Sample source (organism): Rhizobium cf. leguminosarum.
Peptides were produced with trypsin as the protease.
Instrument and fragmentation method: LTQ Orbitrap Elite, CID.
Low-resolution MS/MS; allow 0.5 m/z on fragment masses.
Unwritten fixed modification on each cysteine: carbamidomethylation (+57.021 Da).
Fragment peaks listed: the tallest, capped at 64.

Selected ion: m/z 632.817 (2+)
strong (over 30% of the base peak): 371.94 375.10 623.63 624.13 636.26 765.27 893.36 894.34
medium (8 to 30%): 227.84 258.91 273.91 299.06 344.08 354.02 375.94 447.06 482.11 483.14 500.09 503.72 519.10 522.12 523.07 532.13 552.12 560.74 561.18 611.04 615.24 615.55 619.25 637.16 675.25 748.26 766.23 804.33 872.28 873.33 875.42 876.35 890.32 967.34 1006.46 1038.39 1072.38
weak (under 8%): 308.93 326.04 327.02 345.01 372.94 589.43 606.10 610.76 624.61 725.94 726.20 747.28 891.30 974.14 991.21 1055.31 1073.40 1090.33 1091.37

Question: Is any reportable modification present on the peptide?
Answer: No, none to report.

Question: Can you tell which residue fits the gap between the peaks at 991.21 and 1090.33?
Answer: The observed gap, 99.12, agrees with the residue mass of valine (V), 99.07.

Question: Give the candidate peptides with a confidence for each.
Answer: SGGGLQENFTVR (firm, 99%)

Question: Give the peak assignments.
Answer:
- 375.10: y3
- 522.12: y4
- 636.26: y5
- 765.27: y6
- 893.36: y7
- 447.06: y7++
- 1006.46: y8
- 503.72: y8++
- 532.13: y9++
- 560.74: y10++
- 589.43: y11++
- 258.91: b4
- 371.94: b5
- 500.09: b6
- 890.32: b9
- 991.21: b10
- 1090.33: b11
- 619.25: y5-NH3
- 747.28: y6-H2O
- 748.26: y6-NH3
- 354.02: b5-H2O
- 482.11: b6-H2O
- 726.20: b8-NH3
- 872.28: b9-H2O
- 873.33: b9-NH3
- 1072.38: b11-H2O
- 344.08: a5
- 624.13: prec-H2O++
- 372.94: b5 isotope
- 375.94: y3 isotope
- 523.07: y4 isotope
- 637.16: y5 isotope
- 766.23: y6 isotope
- 894.34: y7 isotope

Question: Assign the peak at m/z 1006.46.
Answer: For m/z 1006.46, the assignment is y8: the last 8 residues (LQENFTVR), charge 1+.